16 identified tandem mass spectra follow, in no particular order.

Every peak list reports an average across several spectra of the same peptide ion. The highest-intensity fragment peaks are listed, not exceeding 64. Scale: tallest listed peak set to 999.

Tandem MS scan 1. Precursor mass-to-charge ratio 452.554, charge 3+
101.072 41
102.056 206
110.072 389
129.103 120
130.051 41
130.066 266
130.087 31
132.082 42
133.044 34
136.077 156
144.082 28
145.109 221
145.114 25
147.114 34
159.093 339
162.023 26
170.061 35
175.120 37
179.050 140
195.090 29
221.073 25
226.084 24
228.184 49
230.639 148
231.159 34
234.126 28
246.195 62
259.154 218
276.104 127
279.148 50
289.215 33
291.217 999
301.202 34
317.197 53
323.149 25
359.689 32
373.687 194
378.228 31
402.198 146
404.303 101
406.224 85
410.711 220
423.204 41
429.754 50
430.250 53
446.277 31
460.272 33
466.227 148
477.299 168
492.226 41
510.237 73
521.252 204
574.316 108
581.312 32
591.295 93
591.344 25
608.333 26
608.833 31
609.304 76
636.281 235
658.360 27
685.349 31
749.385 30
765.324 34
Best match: [iTRAQ4plex]-NFDDENWK[iTRAQ4plex] (99%)
Mods: an iTRAQ 4-plex tag on the N-terminus and an iTRAQ 4-plex tag on K8
Elemental formula: C55[13C]6H86N14[15N]2O19
Bond coverage: 7 of 7
Residues the ladder does not order: none
Explained peaks: Imm-E 102.06; whole tag 145.11; Imm-W 159.09; y2-NH3^2 230.64; a1 231.16; b1 259.15; y5^3 279.15; y1 291.22; a2 378.23; b2 406.22; y2-NH3 460.27; y2 477.30; b3 521.25; y3-NH3 574.32; y3 591.34; b4 636.28; b5 765.32

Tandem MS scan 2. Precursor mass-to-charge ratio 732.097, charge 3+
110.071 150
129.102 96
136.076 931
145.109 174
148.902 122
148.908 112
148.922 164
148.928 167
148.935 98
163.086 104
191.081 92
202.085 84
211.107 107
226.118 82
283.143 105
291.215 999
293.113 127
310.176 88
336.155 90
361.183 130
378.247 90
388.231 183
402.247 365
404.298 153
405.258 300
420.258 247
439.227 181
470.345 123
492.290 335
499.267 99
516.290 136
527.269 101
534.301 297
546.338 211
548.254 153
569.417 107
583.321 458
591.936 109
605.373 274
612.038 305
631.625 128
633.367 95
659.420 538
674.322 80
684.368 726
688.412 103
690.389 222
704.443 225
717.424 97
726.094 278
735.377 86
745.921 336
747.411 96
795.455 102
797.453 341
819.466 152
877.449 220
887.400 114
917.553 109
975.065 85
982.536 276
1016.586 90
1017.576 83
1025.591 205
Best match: [iTRAQ4plex]-TDEK[iTRAQ4plex]DLLK[iTRAQ4plex]DVLSNK[iTRAQ4plex] (99%)
Mods: an iTRAQ 4-plex tag on the N-terminus, an iTRAQ 4-plex tag on K4, an iTRAQ 4-plex tag on K8 and an iTRAQ 4-plex tag on K14
Elemental formula: C85[13C]12H168N22[15N]4O30
Bond coverage: 10 of 13
Residues the ladder does not order: E3-D5
Explained peaks: whole tag 145.11; y1 291.22; b2 361.18; y2-NH3 388.23; y2 405.26; b5^2 439.23; y3 492.29; y7^2 546.34; y4 605.37; y12^3 612.04; y9^2 659.42; b8^2 688.41; y5 704.44; prec-H2O^3 726.09; b9^2 745.92; b10^2 795.46; y6 819.47; b5 877.45; y12^2 917.55; y13^2 975.07

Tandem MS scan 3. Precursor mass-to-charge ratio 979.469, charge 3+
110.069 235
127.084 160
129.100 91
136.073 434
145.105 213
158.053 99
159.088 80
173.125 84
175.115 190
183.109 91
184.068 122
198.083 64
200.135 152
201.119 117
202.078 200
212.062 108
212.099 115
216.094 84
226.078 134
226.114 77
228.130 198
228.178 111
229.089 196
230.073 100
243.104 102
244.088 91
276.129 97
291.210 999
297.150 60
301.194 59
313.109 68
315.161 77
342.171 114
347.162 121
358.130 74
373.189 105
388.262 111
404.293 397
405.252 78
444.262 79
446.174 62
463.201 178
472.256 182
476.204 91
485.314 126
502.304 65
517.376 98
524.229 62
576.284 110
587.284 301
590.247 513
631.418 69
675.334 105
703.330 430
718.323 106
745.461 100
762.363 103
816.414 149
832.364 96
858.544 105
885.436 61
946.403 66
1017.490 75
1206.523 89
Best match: [iTRAQ4plex]-SDENILSNIQNSASINSNEWLC[Carbamidomethyl]QR (90%)
Mods: an iTRAQ 4-plex tag on the N-terminus and carbamidomethylation on C22
Elemental formula: C118[13C]3H194N37[15N]O45S
Bond coverage: 11 of 23
Residues the ladder does not order: S1-D2, S7-N8, I9-I15, N16-E19, C22-Q23
Explained peaks: whole tag 145.11; Imm-W 159.09; y1 175.12; int LSN-H2O 297.15; int LSN 315.16; b2 347.16; y3-NH3 446.17; y3 463.20; b3 476.20; y4 576.28; b4 590.25; a5 675.33; b5 703.33; y5 762.36; b6 816.41; b7-H2O 885.44; b8 1017.49; y9 1206.52

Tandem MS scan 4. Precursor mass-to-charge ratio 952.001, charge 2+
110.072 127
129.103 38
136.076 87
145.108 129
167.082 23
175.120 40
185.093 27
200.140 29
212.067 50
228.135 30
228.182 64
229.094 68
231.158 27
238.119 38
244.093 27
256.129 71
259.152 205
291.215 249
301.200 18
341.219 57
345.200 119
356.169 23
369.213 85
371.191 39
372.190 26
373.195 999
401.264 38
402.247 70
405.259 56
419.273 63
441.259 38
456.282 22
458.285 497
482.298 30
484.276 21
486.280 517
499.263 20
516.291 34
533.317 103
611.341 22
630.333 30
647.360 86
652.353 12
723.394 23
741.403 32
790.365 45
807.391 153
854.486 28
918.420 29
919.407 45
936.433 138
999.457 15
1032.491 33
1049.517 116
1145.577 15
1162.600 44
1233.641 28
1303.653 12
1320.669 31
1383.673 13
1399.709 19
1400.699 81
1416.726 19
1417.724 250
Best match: [iTRAQ4plex]-NNIPSAIIEC[Carbamidomethyl]NNQK[iTRAQ4plex] (99%)
Mods: an iTRAQ 4-plex tag on the N-terminus, carbamidomethylation on C10 and an iTRAQ 4-plex tag on K14
Elemental formula: C74[13C]6H135N23[15N]2O26S
Bond coverage: 13 of 13
Residues the ladder does not order: none
Explained peaks: whole tag 145.11; int PS-H2O 167.08; int PS 185.09; int NI-CO 200.14; int NI 228.14; int NN 229.09; a1 231.16; int PSA-H2O 238.12; int PSA 256.13; b1 259.15; y1 291.22; a2 345.20; b2-NH3 356.17; int IPSA 369.21; b2 373.20; y2-H2O 401.26; y2-NH3 402.25; y2 419.27; a3 458.29; int PSAII 482.30; b3 486.28; y3-NH3 516.29; y3 533.32; int PSAIIE 611.34; y4-NH3 630.33; y4 647.36; b5-H2O 652.35; b6-H2O 723.39; b6 741.40; y5-NH3 790.37; y5 807.39; b7 854.49; y6-H2O 918.42; y6-NH3 919.41; y6 936.43; y7-NH3 1032.49; y7 1049.52; y8-NH3 1145.58; y8 1162.60; y9 1233.64; y10-NH3 1303.65; y10 1320.67; y11-H2O 1399.71; y11-NH3 1400.70; y11 1417.72

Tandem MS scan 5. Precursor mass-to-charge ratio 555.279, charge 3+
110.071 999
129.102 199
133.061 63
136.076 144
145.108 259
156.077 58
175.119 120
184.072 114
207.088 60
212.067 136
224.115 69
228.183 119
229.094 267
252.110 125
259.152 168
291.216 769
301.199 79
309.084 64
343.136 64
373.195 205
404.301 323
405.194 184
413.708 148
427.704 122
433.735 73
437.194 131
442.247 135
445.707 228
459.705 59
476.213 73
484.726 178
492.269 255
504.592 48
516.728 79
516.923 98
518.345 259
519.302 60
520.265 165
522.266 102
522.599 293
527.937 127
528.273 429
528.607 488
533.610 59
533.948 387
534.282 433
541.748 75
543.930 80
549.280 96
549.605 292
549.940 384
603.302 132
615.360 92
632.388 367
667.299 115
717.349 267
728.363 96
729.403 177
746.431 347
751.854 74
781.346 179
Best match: [iTRAQ4plex]-NNFM[Oxidation]NHNNNLK[iTRAQ4plex] (99%)
Mods: an iTRAQ 4-plex tag on the N-terminus, oxidation on M4 and an iTRAQ 4-plex tag on K11
Elemental formula: C64[13C]6H110N22[15N]2O21S
Bond coverage: 10 of 10
Residues the ladder does not order: none
Explained peaks: Imm-H 110.07; whole tag 145.11; int NH-CO 224.12; int NN 229.09; int NH 252.11; b1 259.15; y1 291.22; int NNN 343.14; b2 373.20; y2 404.30; y6-NH3^2 433.74; y6^2 442.25; b6^2 459.71; a3 492.27; b7^2 516.73; y3 518.35; b3 520.27; prec-CH4SO^3 533.95; prec-CH4SO^3 13C 534.28; prec-H2O^3 549.28; prec-NH3^3 549.61; prec-NH3^3 13C 549.94; b4-CH4SO 603.30; y4-NH3 615.36; y4 632.39; b4 667.30; b5-CH4SO 717.35; y5-NH3 729.40; y5 746.43; b5 781.35

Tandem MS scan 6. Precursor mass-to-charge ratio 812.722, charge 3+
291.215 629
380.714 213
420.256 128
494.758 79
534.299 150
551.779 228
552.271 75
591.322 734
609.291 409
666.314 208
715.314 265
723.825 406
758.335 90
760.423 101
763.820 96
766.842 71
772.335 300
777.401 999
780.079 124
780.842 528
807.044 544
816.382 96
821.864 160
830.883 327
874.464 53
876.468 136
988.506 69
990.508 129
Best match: [iTRAQ4plex]-NK[iTRAQ4plex]NDNNNDNDNVWGNEK[iTRAQ4plex] (99%)
Mods: an iTRAQ 4-plex tag on the N-terminus, an iTRAQ 4-plex tag on K2 and an iTRAQ 4-plex tag on K17
Elemental formula: C91[13C]9H154N31[15N]3O37
Bond coverage: 13 of 16
Residues the ladder does not order: N1-D4
Explained peaks: y1 291.22; b4^2 380.71; y2 420.26; b6^2 494.76; y3 534.30; b7^2 551.78; b7^2 13C 552.27; y4 591.32; b8^2 609.29; b9^2 666.31; b10-NH3^2 715.31; b10^2 723.83; b4 760.42; b11-NH3^2 772.34; y5 777.40; b11^2 780.84; prec-NH3^3 807.04; b12-NH3^2 821.86; b5 874.46; y6 876.47; b6 988.51; y7 990.51

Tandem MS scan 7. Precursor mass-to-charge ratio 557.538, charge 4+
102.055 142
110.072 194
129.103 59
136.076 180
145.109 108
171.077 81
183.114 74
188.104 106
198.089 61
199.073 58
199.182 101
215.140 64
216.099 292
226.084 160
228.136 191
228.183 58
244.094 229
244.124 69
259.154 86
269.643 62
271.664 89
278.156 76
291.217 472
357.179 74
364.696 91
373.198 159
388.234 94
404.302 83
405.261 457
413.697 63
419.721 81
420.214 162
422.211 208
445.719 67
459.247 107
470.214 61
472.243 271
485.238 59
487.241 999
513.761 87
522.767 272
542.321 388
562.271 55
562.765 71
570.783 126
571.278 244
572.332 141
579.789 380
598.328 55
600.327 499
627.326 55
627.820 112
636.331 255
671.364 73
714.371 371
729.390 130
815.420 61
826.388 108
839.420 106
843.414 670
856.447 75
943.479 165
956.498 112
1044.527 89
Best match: [iTRAQ4plex]-NNNINEIINTSQGEHNK[iTRAQ4plex] (99%)
Mods: an iTRAQ 4-plex tag on the N-terminus and an iTRAQ 4-plex tag on K17
Elemental formula: C86[13C]6H151N29[15N]2O33
Bond coverage: 16 of 16
Residues the ladder does not order: none
Explained peaks: Imm-E 102.06; Imm-H 110.07; whole tag 145.11; int NT-CO 188.10; int NT-H2O 198.09; int NT 216.10; int NE-H2O 226.08; int NI 228.14; int NE 244.09; b1 259.15; y3^2 271.66; y1 291.22; int INE 357.18; y5^2 364.70; b2 373.20; y2-NH3 388.23; y2 405.26; y6-H2O^2 419.72; y6-NH3^2 420.21; a3 459.25; b3-NH3 470.21; y7^2 472.24; b3 487.24; y8-H2O^2 513.76; y8^2 522.77; y3 542.32; y9-H2O^2 570.78; y9-NH3^2 571.28; a4 572.33; y9^2 579.79; b4 600.33; y10-H2O^2 627.33; y10-NH3^2 627.82; y10^2 636.33; y4 671.36; b5 714.37; a6 815.42; b6-NH3 826.39; y6-NH3 839.42; b6 843.41; y6 856.45; y7 943.48; b7 956.50; y8 1044.53

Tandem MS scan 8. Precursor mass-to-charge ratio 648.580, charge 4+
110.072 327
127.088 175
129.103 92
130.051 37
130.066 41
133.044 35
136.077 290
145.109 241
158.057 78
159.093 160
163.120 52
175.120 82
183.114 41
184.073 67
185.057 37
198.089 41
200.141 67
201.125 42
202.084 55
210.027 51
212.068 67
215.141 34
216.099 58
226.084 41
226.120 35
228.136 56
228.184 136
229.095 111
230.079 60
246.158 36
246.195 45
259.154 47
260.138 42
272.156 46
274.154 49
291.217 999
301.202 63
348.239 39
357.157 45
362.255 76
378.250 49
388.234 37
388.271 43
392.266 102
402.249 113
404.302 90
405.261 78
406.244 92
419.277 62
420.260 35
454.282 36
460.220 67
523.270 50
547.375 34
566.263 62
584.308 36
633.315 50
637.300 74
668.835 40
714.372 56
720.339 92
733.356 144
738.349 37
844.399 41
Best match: [iTRAQ4plex]-NNNNNDK[iTRAQ4plex]YAELWIGNHDK[iTRAQ4plex] (90%)
Mods: an iTRAQ 4-plex tag on the N-terminus, an iTRAQ 4-plex tag on K7 and an iTRAQ 4-plex tag on K18
Elemental formula: C104[13C]9H171N32[15N]3O35
Bond coverage: 8 of 17
Residues the ladder does not order: N2-Y8, L11-I13, G14-N15
Explained peaks: Imm-H 110.07; Imm-Y 136.08; whole tag 145.11; Imm-W 159.09; int ND-CO 202.08; int NN 229.10; int ND 230.08; b1 259.15; y3^2 272.16; y1 291.22; y2-H2O 388.23; y2 406.24; b8^2 633.32; b9^2 668.84; y5 714.37; b10^2 733.36

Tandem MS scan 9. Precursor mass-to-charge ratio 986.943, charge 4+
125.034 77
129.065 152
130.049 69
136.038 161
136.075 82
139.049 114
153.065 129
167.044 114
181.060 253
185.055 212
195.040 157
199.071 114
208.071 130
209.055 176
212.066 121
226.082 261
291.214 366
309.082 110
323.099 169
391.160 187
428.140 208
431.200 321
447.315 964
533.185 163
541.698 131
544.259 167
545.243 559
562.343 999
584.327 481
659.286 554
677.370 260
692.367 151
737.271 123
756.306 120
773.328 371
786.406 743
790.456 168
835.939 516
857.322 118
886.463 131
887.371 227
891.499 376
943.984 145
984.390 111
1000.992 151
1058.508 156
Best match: [iTRAQ4plex]-NGNNNNNNDENENEVDDNTVSTTDYLTLDDRK[iTRAQ4plex] (90%)
Mods: an iTRAQ 4-plex tag on the N-terminus and an iTRAQ 4-plex tag on K32
Elemental formula: C151[13C]6H246N48[15N]2O69
Bond coverage: 14 of 31
Organism: Plasmodium falciparum
Residues the ladder does not order: N1-N4, N5-V15, D17-N18, S21-T22, T23-D24, Y25-L26
Explained peaks: Imm-Y 136.08; y1 291.21; y2 447.32; b4 544.26; y3 562.34; y8^2 584.33; y4 677.37; y10^2 692.37; y12^2 786.41; y5 790.46; y13^2 835.94; y14^2 886.46; y6 891.50; y16^2 1000.99; y17^2 1058.51

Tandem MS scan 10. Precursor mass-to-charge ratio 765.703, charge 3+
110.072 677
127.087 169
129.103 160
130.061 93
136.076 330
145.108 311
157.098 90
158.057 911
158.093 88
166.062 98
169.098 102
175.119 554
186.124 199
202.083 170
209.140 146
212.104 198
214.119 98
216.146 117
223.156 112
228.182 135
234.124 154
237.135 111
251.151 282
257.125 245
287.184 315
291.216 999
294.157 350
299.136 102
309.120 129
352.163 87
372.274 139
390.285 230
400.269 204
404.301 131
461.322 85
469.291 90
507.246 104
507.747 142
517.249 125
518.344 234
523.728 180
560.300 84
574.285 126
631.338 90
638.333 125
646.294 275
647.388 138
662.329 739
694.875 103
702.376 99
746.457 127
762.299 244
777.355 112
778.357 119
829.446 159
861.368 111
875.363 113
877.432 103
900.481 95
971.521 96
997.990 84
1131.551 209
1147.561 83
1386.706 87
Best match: [iTRAQ4plex]-NNGGC[Carbamidomethyl]DVNAEC[Carbamidomethyl]TIVEGAVK[iTRAQ4plex] (90%)
Mods: an iTRAQ 4-plex tag on the N-terminus, carbamidomethylation on C5, carbamidomethylation on C11 and an iTRAQ 4-plex tag on K19
Elemental formula: C87[13C]6H155N27[15N]2O34S2
Bond coverage: 8 of 18
Residues the ladder does not order: N1-D6, N8-I13
Explained peaks: whole tag 145.11; y1 291.22; y2-H2O 372.27; y2 390.29; y3 461.32; y4 518.34; y5 647.39; y6 746.46; b6 762.30; b7 861.37

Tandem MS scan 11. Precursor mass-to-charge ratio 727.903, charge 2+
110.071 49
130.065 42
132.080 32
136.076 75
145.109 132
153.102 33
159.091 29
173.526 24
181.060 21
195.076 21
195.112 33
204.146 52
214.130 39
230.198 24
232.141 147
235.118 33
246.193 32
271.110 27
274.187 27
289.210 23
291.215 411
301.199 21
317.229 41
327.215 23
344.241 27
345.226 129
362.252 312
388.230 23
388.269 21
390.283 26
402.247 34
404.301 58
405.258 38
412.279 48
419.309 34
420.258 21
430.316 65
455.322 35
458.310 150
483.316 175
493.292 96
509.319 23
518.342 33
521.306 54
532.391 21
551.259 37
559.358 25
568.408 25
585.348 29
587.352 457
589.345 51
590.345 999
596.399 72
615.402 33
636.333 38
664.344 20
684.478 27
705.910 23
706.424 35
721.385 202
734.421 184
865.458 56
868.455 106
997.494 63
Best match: [iTRAQ4plex]-SILEFMPMAK[iTRAQ4plex] (99%)
Mods: an iTRAQ 4-plex tag on the N-terminus and an iTRAQ 4-plex tag on K10
Elemental formula: C61[13C]6H111N13[15N]2O16S2
Bond coverage: 9 of 9
Residues the ladder does not order: none
Explained peaks: whole tag 145.11; a1 204.15; b1 232.14; y1-NH3 274.19; y1 291.22; a2 317.23; b2-H2O 327.22; y2-H2O 344.24; b2 345.23; y2 362.25; a3 430.32; b3 458.31; y3 493.29; a4 559.36; b4 587.35; y4 590.35; a5 706.42; y5 721.39; b5 734.42; b6 865.46; y6 868.46; y7 997.49

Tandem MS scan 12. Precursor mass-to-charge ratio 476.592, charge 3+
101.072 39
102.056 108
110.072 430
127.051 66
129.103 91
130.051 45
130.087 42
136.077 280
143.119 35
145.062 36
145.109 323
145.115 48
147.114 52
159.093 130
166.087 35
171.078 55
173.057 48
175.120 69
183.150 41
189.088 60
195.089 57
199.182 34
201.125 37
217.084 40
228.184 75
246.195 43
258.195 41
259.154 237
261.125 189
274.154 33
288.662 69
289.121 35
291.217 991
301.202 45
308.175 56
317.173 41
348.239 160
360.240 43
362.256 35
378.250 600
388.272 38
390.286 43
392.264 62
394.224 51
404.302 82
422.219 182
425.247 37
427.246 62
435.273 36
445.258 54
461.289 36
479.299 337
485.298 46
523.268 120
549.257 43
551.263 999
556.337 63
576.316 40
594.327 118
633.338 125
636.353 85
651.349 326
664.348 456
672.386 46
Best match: [iTRAQ4plex]-NYELIGDTSK[iTRAQ4plex] (99%)
Mods: an iTRAQ 4-plex tag on the N-terminus and an iTRAQ 4-plex tag on K10
Elemental formula: C57[13C]6H102N14[15N]2O21
Bond coverage: 9 of 9
Residues the ladder does not order: none
Explained peaks: Imm-E 102.06; Imm-Y 136.08; int GD-CO 145.06; whole tag 145.11; int TS-H2O 171.08; int GD 173.06; int TS 189.09; int DT 217.08; b1 259.15; y4-H2O^2 288.66; y1 291.22; y5-H2O^2 317.17; y2-H2O 360.24; y2 378.25; a2 394.22; b2 422.22; y3-H2O 461.29; y3 479.30; a3 523.27; b3 551.26; y4-H2O 576.32; y4 594.33; y5-H2O 633.34; a4 636.35; y5 651.35; b4 664.35

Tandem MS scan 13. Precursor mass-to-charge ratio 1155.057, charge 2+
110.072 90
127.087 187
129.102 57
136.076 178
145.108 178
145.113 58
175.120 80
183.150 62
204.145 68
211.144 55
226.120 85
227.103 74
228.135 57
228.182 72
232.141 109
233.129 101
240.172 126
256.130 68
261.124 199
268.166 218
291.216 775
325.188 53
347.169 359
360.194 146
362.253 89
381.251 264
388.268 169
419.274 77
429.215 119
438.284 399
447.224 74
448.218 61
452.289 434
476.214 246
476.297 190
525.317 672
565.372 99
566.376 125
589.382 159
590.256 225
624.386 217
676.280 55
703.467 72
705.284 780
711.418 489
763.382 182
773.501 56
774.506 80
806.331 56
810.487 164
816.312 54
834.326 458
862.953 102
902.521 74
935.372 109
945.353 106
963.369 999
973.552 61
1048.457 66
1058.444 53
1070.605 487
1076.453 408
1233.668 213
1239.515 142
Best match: [iTRAQ4plex]-SDENDEEIYPYVSVSFK[iTRAQ4plex] (99%)
Mods: an iTRAQ 4-plex tag on the N-terminus and an iTRAQ 4-plex tag on K17
Elemental formula: C98[13C]6H153N21[15N]2O36
Bond coverage: 16 of 16
Residues the ladder does not order: none
Explained peaks: Imm-Y 136.08; whole tag 145.11; a1 204.15; b1 232.14; int YP-CO 233.13; int YP 261.12; y1 291.22; b2 347.17; int PYV 360.19; y2 438.28; int PYVS 447.22; a3 448.22; b3 476.21; y3 525.32; b4 590.26; y4 624.39; b5 705.28; y5 711.42; a6 806.33; y6 810.49; b6-H2O 816.31; b6 834.33; a7 935.37; b7-H2O 945.35; b7 963.37; y7 973.55; a8 1048.46; b8-H2O 1058.44; y8 1070.61; b8 1076.45; y9 1233.67; b9 1239.52

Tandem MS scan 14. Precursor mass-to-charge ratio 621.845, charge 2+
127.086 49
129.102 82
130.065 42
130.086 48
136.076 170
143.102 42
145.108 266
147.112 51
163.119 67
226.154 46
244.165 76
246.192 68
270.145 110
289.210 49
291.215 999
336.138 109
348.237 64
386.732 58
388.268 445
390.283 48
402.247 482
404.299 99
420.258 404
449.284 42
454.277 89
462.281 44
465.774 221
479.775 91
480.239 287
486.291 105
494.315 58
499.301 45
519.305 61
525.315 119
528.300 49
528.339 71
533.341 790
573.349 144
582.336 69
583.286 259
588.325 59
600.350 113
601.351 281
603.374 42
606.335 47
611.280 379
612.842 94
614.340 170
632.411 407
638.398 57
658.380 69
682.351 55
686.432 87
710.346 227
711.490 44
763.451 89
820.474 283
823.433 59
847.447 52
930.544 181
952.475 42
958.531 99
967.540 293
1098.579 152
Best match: [iTRAQ4plex]-MFGMVLEK[iTRAQ4plex] (99%)
Mods: an iTRAQ 4-plex tag on the N-terminus and an iTRAQ 4-plex tag on K8
Elemental formula: C51[13C]6H95N11[15N]2O13S2
Bond coverage: 7 of 7
Residues the ladder does not order: none
Explained peaks: whole tag 145.11; y1 291.22; int FGM 336.14; y2-H2O 402.25; y2 420.26; b3 480.24; y3 533.34; a4 583.29; b4 611.28; prec-H2O^2 612.84; y4 632.41; a5 682.35; b5 710.35; y5 763.45; y6 820.47; b6 823.43; b7 952.48; y7 967.54

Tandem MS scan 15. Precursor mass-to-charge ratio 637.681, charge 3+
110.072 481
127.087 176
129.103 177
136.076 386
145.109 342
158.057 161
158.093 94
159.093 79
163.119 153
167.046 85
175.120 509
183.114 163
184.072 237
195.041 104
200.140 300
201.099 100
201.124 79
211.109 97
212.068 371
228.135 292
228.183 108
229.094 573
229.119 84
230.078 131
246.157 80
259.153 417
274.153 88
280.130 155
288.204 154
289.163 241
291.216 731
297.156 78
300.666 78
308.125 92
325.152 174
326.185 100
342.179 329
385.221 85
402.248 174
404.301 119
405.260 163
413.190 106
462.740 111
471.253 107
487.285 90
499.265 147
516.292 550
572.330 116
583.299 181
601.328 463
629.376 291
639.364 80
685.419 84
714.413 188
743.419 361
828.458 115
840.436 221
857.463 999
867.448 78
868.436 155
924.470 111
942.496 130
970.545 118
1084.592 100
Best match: [iTRAQ4plex]-NLNNINNINNINNIR (99%)
Mods: an iTRAQ 4-plex tag on the N-terminus
Elemental formula: C76[13C]3H135N28[15N]O26
Bond coverage: 10 of 14
Residues the ladder does not order: L2-N6
Explained peaks: whole tag 145.11; y1-NH3 158.09; y1 175.12; b1 259.15; y2 288.20; int LNN 342.18; y3-NH3 385.22; y3 402.25; y4-NH3 499.27; y4 516.29; b4-NH3 583.30; y5 629.38; y6 743.42; y7-NH3 840.44; y7 857.46; b7-NH3 924.47; y8 970.55; y9 1084.59

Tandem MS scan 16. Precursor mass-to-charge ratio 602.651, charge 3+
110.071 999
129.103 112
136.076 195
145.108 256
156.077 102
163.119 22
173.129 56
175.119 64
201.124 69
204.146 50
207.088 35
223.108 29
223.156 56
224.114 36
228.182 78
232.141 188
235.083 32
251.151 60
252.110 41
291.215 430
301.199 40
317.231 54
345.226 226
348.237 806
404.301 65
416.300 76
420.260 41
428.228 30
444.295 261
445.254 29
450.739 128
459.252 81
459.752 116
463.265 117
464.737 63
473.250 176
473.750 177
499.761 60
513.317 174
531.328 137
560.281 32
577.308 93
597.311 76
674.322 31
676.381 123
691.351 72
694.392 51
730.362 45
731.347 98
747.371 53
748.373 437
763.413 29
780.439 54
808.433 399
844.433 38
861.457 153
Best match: [iTRAQ4plex]-SIVSYNHLGNNDGK[iTRAQ4plex] (99%)
Mods: an iTRAQ 4-plex tag on the N-terminus and an iTRAQ 4-plex tag on K14
Elemental formula: C72[13C]6H124N22[15N]2O25
Bond coverage: 13 of 13
Organism: Plasmodium falciparum
Residues the ladder does not order: none
Explained peaks: Imm-H 110.07; Imm-Y 136.08; whole tag 145.11; a1 204.15; int HL-CO 223.16; int NH-CO 224.11; b1 232.14; int HL 251.15; int NH 252.11; y1 291.22; a2 317.23; b2 345.23; y2 348.24; a3 416.30; b3 444.30; y3-H2O 445.25; y3 463.27; b7-NH3^2 464.74; b7^2 473.25; b7^2 13C 473.75; y8^2 499.76; b4-H2O 513.32; b4 531.33; y4-NH3 560.28; y4 577.31; y5-NH3 674.32; b5-H2O 676.38; y5 691.35; b5 694.39; y6-H2O 730.36; y6 748.37; a6 780.44; b6 808.43; y7-NH3 844.43; y7 861.46

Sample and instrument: Biological source: Plasmodium falciparum. Fragmented by HCD.